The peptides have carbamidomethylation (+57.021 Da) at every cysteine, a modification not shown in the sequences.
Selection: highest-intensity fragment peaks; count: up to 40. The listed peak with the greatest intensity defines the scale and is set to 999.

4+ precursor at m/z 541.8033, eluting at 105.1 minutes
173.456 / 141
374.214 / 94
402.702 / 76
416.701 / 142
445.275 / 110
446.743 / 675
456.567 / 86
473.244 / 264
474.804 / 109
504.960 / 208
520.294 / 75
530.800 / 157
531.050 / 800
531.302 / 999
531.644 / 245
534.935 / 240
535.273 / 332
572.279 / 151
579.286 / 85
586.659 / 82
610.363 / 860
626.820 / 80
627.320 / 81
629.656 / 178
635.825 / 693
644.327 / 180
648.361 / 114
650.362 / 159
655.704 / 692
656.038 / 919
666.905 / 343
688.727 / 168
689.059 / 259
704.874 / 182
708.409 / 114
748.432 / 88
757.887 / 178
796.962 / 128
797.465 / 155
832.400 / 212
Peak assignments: 474.804: y(9)^2 | 610.363: y(12)^2 +GDV | 666.905: y(13)^2 +L | 748.432: y(14)^2 +Y | 796.962: y(15)^2 +P | 531.644: y(15)^3 | 655.704: y(18)^3 +DRT | 688.727: y(19)^3 +V | 572.279: b(5) | 832.400: b(7) +PY | 416.701: b(7)^2 | 473.244: b(8)^2 +L | 644.327: b(12)^2 | 656.038: y(18)^3 iso1 | 689.059: y(19)^3 iso1 | 797.465: y(15)^2 iso1
Top candidate: (carb)-GVDRTPYLGDVAIVVHPGKK - very low, 30%; something else - medium, 70%

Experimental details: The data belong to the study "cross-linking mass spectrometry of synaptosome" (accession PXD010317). Species sampled: Mus musculus. Cross-linking mass spectrometry with the MS-cleavable cross-linker DSSO was used to map protein-protein interactions and complex architecture in synaptosome and microsome fractions from mouse hippocampus and cerebellum. Each preparation was fractionated by strong cation exchange and the later, higher-charged fractions were analysed by LC-MS. Synaptosomes/microsomes isolated by sucrose-gradient centrifugation, cross-linked with 1 mM DSSO, reduced, alkylated, Lys-C/trypsin digested, SCX fractionated; C18 reversed-phase LC on Orbitrap with CID-MS2-MS3-ETD-MS2 acquisition. Experimental condition: run type: fraction series; strain: C57BL/6; material: cerebellum; extract: synaptosome fraction; treatment: DSSO cross-linking; fraction: SCX fraction 18. enzyme=trypsin. The spectra come from LTQ Orbitrap Elite, and fragmentation was by CID.